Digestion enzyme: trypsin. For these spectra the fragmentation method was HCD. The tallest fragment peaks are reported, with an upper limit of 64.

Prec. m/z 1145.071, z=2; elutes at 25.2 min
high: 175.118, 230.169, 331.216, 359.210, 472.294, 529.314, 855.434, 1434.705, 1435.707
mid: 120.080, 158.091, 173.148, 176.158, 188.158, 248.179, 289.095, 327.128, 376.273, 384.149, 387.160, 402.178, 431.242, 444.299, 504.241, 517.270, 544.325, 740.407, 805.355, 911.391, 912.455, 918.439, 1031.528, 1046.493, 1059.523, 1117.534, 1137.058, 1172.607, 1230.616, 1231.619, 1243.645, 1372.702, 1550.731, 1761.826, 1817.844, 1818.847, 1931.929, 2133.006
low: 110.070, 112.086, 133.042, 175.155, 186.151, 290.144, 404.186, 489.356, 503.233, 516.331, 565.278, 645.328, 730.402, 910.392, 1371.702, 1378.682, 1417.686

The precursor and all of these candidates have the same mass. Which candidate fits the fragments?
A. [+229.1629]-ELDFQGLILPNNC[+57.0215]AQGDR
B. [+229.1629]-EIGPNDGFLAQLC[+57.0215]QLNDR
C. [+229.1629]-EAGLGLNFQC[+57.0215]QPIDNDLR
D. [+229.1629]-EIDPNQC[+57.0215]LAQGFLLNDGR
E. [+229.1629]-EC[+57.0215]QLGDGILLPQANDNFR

[+229.1629]-EIGPNDGFLAQLC[+57.0215]QLNDR, option B.

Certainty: 99%
Interpreted peaks:
- y_1+, 175.118
- y_2+, 290.144
- y_3+, 404.186
- y_4+, 517.270
- y_5+, 645.328
- y_6+, 805.355
- y_7+, 918.439
- y_8+, 1046.493
- y_9+, 1117.534
- y_10+, 1230.616
- y_12+, 1434.705
- y_16+, 1817.844
- b_1+, 359.210
- b_2+, 472.294
- b_3+, 529.314
- b_5+, 740.407
- b_6+, 855.434
- b_7+, 912.455
- b_8+, 1059.523
- b_9+, 1172.607
- b_10+, 1243.645
- b_11+, 1371.702
- y_1-NH3+, 158.091
- y_3-NH3+, 387.160
- y_12-NH3+, 1417.686
- a_1+, 331.216
- a_2+, 444.299
- a_8+, 1031.528
- C[+57.0215]Q internal, 289.095
- PND internal, 327.128
- GPND internal, 384.149
- QLC[+57.0215] internal, 402.178
- immonium R-NH3, 112.086
- immonium F, 120.080
- immonium C(cam), 133.042
- cleaved tag, 230.169
- y_10+ iso1, 1231.619
- b_11+ iso1, 1372.702
- y_12+ iso1, 1435.707